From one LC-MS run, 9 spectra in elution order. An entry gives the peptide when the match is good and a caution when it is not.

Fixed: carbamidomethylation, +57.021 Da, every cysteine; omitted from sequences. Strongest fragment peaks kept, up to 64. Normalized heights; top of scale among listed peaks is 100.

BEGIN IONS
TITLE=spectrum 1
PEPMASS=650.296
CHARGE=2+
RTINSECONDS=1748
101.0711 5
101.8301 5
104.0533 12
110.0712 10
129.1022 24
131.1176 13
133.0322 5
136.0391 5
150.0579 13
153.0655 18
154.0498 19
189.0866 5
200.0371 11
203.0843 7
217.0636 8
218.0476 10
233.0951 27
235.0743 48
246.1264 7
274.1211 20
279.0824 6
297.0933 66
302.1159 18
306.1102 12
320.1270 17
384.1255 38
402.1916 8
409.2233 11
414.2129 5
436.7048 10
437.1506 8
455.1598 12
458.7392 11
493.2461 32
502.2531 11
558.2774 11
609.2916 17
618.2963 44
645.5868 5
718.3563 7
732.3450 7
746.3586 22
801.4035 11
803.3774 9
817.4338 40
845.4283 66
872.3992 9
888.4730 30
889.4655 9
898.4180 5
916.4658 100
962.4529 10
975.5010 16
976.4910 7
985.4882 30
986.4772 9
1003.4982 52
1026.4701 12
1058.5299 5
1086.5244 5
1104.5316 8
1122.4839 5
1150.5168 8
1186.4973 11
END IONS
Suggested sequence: ICQRSTVASM[+15.9949]M (almost certain)
Monoisotopic mass: 1298.5781 Da | Termini: one end was not made by the enzyme
Ion assignments: 101.0711 -> immonium Q, 104.0533 -> immonium M, 150.0579 -> y1, 189.0866 -> internal ST, 217.0636 -> internal SM[+15.9949]-18, 233.0951 -> y2-64, 235.0743 -> internal SM[+15.9949], 246.1264 -> a2, 274.1211 -> b2, 279.0824 -> y2-18, 297.0933 -> y2, 306.1102 -> internal ASM[+15.9949], 320.1270 -> y3-64, 384.1255 -> y3, 414.2129 -> b7-18(2+), 437.1506 -> y4-18, 455.1598 -> y4, 458.7392 -> b8(2+), 493.2461 -> b9-18(2+), 502.2531 -> b9(2+), 558.2774 -> b4, 618.2963 -> precursor-64(2+), 746.3586 -> b6, 817.4338 -> a7, 845.4283 -> b7, 888.4730 -> a8, 898.4180 -> y8, 916.4658 -> b8, 975.5010 -> a9, 985.4882 -> b9-18, 986.4772 -> b9-17, 1003.4982 -> b9, 1026.4701 -> y9, 1186.4973 -> y10

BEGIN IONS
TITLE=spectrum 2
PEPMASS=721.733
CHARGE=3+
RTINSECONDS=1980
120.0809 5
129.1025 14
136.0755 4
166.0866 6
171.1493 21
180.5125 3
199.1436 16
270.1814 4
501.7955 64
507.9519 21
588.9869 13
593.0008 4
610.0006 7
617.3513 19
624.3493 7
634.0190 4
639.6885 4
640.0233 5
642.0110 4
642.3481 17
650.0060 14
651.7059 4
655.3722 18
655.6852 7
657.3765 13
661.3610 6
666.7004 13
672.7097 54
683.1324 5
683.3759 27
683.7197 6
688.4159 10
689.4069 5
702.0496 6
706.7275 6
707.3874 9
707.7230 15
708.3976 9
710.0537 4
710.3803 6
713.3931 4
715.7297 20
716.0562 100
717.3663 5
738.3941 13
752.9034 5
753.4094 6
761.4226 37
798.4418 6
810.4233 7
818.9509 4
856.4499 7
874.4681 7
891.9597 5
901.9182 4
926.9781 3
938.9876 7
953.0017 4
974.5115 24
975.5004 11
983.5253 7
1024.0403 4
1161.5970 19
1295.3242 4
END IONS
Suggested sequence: VVAEKDRPHEGTRPVRAVF (highly likely)
Monoisotopic mass: 2162.1709 Da | Termini: one end was not made by the enzyme
Ion assignments: 120.0809 -> immonium F, 166.0866 -> y1, 171.1493 -> a2, 199.1436 -> b2, 270.1814 -> b3, 501.7955 -> y9(2+), 642.3481 -> b6, 655.6852 -> y17(3+), 683.3759 -> y12(2+), 688.4159 -> y6, 715.7297 -> precursor-18(3+), 716.0562 -> precursor-17(3+), 738.3941 -> b13(2+), 752.9034 -> y13-17(2+), 753.4094 -> y13-17(2+)+i, 761.4226 -> y13(2+), 798.4418 -> b7, 810.4233 -> y14-17(2+), 818.9509 -> y14(2+), 874.4681 -> y15-17(2+), 938.9876 -> y16-17(2+), 974.5115 -> y17-17(2+), 1024.0403 -> y18-17(2+), 1161.5970 -> b10

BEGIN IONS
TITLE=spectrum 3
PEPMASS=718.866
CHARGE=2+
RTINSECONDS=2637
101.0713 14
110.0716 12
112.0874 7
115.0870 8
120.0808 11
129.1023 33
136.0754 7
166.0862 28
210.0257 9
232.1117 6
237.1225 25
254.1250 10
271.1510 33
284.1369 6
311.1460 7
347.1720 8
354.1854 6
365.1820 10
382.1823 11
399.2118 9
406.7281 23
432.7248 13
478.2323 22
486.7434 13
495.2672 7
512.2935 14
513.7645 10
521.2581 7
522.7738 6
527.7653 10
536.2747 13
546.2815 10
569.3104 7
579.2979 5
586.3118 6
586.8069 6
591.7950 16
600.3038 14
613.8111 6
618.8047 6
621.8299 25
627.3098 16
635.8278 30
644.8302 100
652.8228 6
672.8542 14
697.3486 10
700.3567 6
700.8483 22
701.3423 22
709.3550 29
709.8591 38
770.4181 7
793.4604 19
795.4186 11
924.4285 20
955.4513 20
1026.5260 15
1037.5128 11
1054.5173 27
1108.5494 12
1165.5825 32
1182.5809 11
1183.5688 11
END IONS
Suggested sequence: GGRGALGSRCVQAF with an M+1 precursor (almost certain)
Monoisotopic mass: 1434.7150 Da
Ion assignments: 101.0713 -> immonium Q, 112.0874 -> immonium R-17, 120.0808 -> immonium F, 166.0862 -> y1, 237.1225 -> y2, 254.1250 -> b3-17, 271.1510 -> b3, 311.1460 -> b4-17, 347.1720 -> y3-18, 365.1820 -> y3, 382.1823 -> b5-17, 399.2118 -> b5, 406.7281 -> b9(2+), 478.2323 -> b10-17(2+), 486.7434 -> b10(2+), 495.2672 -> b6-17, 512.2935 -> b6, 527.7653 -> b11-17(2+), 536.2747 -> b11(2+), 569.3104 -> b7, 591.7950 -> b12-17(2+), 600.3038 -> b12(2+), 627.3098 -> b13-17(2+), 635.8278 -> b13(2+), 652.8228 -> y12-17(2+), 709.3550 -> precursor-18(2+), 709.8591 -> precursor-17(2+), 795.4186 -> b9-17, 924.4285 -> y8, 955.4513 -> b10-17, 1037.5128 -> y9, 1054.5173 -> b11-17, 1108.5494 -> y10, 1165.5825 -> y11, 1182.5809 -> b12-17

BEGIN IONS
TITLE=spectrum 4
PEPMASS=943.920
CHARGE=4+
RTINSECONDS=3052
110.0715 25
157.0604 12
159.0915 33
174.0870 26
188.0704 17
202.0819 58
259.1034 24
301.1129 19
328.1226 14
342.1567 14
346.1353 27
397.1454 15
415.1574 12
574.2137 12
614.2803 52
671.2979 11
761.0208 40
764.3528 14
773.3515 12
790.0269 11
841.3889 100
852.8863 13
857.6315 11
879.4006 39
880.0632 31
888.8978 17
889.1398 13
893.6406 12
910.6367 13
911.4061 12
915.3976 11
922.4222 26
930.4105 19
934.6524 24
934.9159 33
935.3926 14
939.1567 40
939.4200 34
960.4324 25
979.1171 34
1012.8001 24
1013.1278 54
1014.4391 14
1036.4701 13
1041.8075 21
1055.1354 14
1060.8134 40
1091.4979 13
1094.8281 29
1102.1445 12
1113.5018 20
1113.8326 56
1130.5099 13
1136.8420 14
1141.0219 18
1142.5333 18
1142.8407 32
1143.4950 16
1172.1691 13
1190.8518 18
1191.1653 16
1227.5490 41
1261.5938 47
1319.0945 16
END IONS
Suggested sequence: NSGSSGTGSTGNQNPGSPRPGSTGTWNPGSSERGSAGHW with an M+2 precursor (more likely than not) / NSGSSGTGSTGNQN[+0.9840]PGSPRPGSTGTWNPGSSERGSAGHW with an M+1 precursor (less likely)
Either deamidation, or the instrument picked a heavier isotope.
Ion assignments for the leading candidate: 110.0715 -> immonium H, 159.0915 -> immonium W, 174.0870 -> a2, 202.0819 -> b2, 259.1034 -> b3, 328.1226 -> b4-18, 342.1567 -> y2, 346.1353 -> b4, 415.1574 -> b5-18, 574.2137 -> b7-17, 614.2803 -> y6, 671.2979 -> y13(2+), 761.0208 -> y22(3+), 764.3528 -> y14(2+), 790.0269 -> y23(3+), 841.3889 -> y25(3+), 879.4006 -> y26(3+), 939.1567 -> precursor-17(4+), 979.1171 -> y29(3+), 1012.8001 -> y30(3+), 1013.1278 -> y30(3+)+i, 1014.4391 -> y20(2+), 1041.8075 -> y31(3+), 1060.8134 -> y32(3+), 1113.5018 -> y34(3+), 1113.8326 -> y34(3+)+i, 1130.5099 -> y11, 1141.0219 -> y22(2+), 1142.5333 -> y35(3+), 1227.5490 -> y12, 1261.5938 -> y25(2+)

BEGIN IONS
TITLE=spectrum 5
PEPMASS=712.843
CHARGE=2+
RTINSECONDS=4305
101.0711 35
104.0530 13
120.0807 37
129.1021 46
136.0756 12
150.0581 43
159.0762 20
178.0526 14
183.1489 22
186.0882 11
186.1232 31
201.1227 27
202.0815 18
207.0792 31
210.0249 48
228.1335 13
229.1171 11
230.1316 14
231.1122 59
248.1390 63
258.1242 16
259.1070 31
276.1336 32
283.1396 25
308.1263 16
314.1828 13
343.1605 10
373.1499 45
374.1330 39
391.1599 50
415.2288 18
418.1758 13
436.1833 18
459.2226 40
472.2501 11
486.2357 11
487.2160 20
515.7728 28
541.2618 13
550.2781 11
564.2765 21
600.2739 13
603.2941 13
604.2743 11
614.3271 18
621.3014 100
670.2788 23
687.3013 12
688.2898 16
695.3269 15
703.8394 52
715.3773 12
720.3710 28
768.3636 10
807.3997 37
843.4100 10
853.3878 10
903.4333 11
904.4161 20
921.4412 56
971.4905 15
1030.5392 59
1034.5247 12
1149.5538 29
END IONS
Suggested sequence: QFDINSVGKQTGM (almost certain)
Monoisotopic mass: 1423.6766 Da | Termini: one end was not made by the enzyme
Ion assignments: 101.0711 -> a1, 104.0530 -> immonium M, 120.0807 -> immonium F, 150.0581 -> y1, 159.0762 -> internal TG, 186.1232 -> internal GK, 201.1227 -> internal DI-28, 202.0815 -> internal NS, 207.0792 -> y2, 228.1335 -> internal IN, 229.1171 -> internal DI, 248.1390 -> a2, 258.1242 -> b2-18, 259.1070 -> b2-17, 276.1336 -> b2, 308.1263 -> y3, 314.1828 -> internal GKQ, 343.1605 -> internal DIN, 373.1499 -> b3-18, 374.1330 -> b3-17, 391.1599 -> b3, 415.2288 -> internal GKQT, 418.1758 -> y4-18, 436.1833 -> y4, 486.2357 -> b4-18, 487.2160 -> b4-17, 550.2781 -> b10-18(2+), 564.2765 -> y5, 600.2739 -> b5-18, 603.2941 -> y6-18, 604.2743 -> y6-17, 621.3014 -> y6, 687.3013 -> b6-18, 688.2898 -> b6-17, 703.8394 -> precursor-18(2+), 720.3710 -> y7, 807.3997 -> y8, 903.4333 -> y9-18, 904.4161 -> y9-17, 921.4412 -> y9, 971.4905 -> b9-18, 1034.5247 -> y10, 1149.5538 -> y11

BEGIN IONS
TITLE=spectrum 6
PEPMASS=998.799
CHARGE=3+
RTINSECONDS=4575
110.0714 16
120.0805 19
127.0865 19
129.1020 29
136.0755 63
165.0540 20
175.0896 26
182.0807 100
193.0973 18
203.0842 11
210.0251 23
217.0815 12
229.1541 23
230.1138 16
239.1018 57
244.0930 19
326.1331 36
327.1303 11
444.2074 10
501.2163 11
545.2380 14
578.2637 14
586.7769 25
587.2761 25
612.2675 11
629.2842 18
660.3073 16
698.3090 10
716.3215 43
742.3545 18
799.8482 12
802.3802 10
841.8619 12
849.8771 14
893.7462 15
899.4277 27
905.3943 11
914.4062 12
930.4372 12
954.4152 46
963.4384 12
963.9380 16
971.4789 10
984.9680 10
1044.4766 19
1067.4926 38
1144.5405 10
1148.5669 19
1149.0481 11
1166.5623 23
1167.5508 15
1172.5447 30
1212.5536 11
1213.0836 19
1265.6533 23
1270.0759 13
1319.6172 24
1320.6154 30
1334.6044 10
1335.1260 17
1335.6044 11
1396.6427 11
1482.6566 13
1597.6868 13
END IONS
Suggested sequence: AMDNITRQNQFYDTQ[+0.9840]VIKQENESGY with an M+1 precursor (about even) / AMDNITRQNQFYDTQVIKQENESGY with an M+2 precursor (less likely)
Either deamidation, or the instrument picked a heavier isotope.
Ion assignments for the leading candidate: 120.0805 -> immonium F, 136.0755 -> immonium Y, 175.0896 -> a2, 182.0807 -> y1, 203.0842 -> b2, 217.0815 -> internal DT, 239.1018 -> y2, 244.0930 -> internal EN, 326.1331 -> y3, 444.2074 -> internal DNIT, 545.2380 -> b5, 578.2637 -> b10-17(2+), 586.7769 -> b10(2+), 587.2761 -> b10(2+)+i, 660.3073 -> b11(2+), 802.3802 -> b7, 849.8771 -> b14(2+), 905.3943 -> b15-18(2+), 914.4062 -> b15(2+), 930.4372 -> b8, 954.4152 -> y8, 963.9380 -> b16(2+), 1044.4766 -> b9, 1067.4926 -> y9, 1144.5405 -> a10, 1148.5669 -> b19(2+), 1166.5623 -> y10, 1172.5447 -> b10, 1213.0836 -> b20(2+), 1270.0759 -> b21(2+), 1319.6172 -> b11, 1320.6154 -> b11+i, 1334.6044 -> b22(2+), 1396.6427 -> y12, 1482.6566 -> b12, 1597.6868 -> b13

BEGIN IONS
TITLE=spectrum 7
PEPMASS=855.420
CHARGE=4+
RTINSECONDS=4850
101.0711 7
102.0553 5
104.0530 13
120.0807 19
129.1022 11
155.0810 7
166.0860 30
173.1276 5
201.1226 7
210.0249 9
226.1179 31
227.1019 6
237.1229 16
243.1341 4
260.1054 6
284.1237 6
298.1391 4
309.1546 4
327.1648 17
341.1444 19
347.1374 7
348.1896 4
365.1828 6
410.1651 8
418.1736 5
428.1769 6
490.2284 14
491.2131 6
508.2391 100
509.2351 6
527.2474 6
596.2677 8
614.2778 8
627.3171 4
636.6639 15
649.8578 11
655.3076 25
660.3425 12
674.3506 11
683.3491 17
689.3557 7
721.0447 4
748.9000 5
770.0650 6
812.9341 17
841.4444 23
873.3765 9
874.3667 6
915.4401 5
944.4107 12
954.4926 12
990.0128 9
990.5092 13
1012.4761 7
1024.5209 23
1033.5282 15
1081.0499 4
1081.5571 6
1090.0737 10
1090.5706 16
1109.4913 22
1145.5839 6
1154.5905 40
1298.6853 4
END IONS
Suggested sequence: KGTKGPGITGTKGDPTGAGPEASLEPGADSVSMQAF with an M+2 precursor (highly likely)
Monoisotopic mass: 3415.6566 Da
Ion assignments: 101.0711 -> immonium Q, 102.0553 -> immonium E, 104.0530 -> immonium M, 120.0807 -> immonium F, 155.0810 -> internal GP, 166.0860 -> y1, 173.1276 -> internal SL-28, 201.1226 -> internal SL, 226.1179 -> internal AGP, 227.1019 -> internal PE, 237.1229 -> y2, 243.1341 -> internal LE, 260.1054 -> internal MQ, 284.1237 -> internal GPE, 298.1391 -> internal PEA, 327.1648 -> internal PTGA, 341.1444 -> internal PGAD, 347.1374 -> internal SMQ, 365.1828 -> y3, 418.1736 -> internal SMQA, 428.1769 -> internal PGADS, 527.2474 -> internal PGADSV, 636.6639 -> b21(3+), 649.8578 -> b14(2+), 660.3425 -> b22(3+), 689.3557 -> b23(3+), 748.9000 -> b16(2+), 770.0650 -> b25(3+), 812.9341 -> b18(2+), 841.4444 -> b19(2+), 954.4926 -> b21(2+), 990.0128 -> b22(2+), 990.5092 -> b22(2+)+i, 1024.5209 -> b23-18(2+), 1033.5282 -> b23(2+), 1081.5571 -> b24-17(2+), 1090.0737 -> b24(2+), 1090.5706 -> b24(2+)+i, 1109.4913 -> y11, 1145.5839 -> b25-18(2+), 1154.5905 -> b25(2+)

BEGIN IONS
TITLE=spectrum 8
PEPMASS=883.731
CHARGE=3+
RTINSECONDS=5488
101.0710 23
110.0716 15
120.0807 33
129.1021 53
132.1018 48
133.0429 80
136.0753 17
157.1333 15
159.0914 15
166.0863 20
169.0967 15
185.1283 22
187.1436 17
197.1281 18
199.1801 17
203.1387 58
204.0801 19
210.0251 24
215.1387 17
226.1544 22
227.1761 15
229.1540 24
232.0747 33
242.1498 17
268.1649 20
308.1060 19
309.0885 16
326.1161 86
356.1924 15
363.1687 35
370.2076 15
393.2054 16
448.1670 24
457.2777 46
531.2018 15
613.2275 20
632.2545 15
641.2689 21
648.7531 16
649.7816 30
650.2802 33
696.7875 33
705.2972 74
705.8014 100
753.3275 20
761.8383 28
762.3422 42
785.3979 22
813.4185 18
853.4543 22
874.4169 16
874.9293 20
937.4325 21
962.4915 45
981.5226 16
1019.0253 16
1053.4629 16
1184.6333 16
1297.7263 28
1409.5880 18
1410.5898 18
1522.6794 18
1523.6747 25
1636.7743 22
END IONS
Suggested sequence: LSCCRFLDDNQIITSSGDTTCAL with an M+2 precursor (highly likely)
Monoisotopic mass: 2646.1724 Da
Ion assignments: 101.0710 -> immonium Q, 120.0807 -> immonium F, 132.1018 -> y1, 133.0429 -> immonium C(cam), 185.1283 -> y2-18, 203.1387 -> y2, 356.1924 -> internal NQI, 363.1687 -> y3, 641.2689 -> b10(2+), 696.7875 -> b11-17(2+), 705.2972 -> b11(2+), 705.8014 -> b11(2+)+i, 753.3275 -> b12-17(2+), 761.8383 -> b12(2+), 762.3422 -> b12(2+)+i, 937.4325 -> b7, 1409.5880 -> b11, 1410.5898 -> b11+i, 1522.6794 -> b12, 1523.6747 -> b12+i

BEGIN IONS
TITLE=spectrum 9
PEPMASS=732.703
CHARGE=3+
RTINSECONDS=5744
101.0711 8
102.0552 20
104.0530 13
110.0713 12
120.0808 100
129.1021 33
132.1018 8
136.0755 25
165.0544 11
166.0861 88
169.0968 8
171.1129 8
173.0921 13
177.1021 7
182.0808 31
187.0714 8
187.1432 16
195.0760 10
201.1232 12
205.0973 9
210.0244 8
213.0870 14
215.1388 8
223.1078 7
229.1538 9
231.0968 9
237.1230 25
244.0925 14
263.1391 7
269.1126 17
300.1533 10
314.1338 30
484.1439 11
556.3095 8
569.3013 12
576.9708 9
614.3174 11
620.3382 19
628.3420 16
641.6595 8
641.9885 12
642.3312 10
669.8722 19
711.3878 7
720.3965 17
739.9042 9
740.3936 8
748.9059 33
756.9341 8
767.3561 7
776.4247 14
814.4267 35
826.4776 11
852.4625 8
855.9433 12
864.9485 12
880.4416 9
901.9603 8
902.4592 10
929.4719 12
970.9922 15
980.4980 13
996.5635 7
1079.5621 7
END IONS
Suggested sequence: KDVDRIVGLDQVTGMTETAF with an M+1 precursor (almost certain)
Monoisotopic mass: 2194.0940 Da
Ion assignments: 101.0711 -> immonium Q, 102.0552 -> immonium E, 104.0530 -> immonium M, 120.0808 -> immonium F, 166.0861 -> y1, 171.1129 -> internal GL, 173.0921 -> internal TA, 201.1232 -> internal VT, 213.0870 -> internal TE-18, 231.0968 -> internal TE, 237.1230 -> y2, 244.0925 -> internal DQ, 556.3095 -> b10(2+), 620.3382 -> b11(2+), 669.8722 -> b12(2+), 711.3878 -> b13-18(2+), 720.3965 -> b13(2+), 739.9042 -> b14-18(2+), 740.3936 -> b14-17(2+), 748.9059 -> b14(2+), 814.4267 -> b15(2+), 826.4776 -> b7, 855.9433 -> b16-18(2+), 864.9485 -> b16(2+), 929.4719 -> b17(2+), 970.9922 -> b18-18(2+)

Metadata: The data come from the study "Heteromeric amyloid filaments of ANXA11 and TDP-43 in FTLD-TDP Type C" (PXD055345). Species of origin: Homo sapiens. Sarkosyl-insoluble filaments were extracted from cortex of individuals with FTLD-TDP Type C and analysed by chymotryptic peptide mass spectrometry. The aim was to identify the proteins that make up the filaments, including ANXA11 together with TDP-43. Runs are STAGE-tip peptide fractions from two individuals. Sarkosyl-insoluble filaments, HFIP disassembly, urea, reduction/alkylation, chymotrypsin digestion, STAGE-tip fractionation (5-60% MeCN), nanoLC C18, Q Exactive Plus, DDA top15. Conditions of this sample: material: prefrontal cortex, sarkosyl-insoluble filament extract; clinical group: FTLD-TDP type C; extract: sarkosyl-insoluble, chymotrypsin digest; fraction: 4. Digest: chymotrypsin. Peptides were fragmented with HCD and the spectra were recorded on Q Exactive Plus.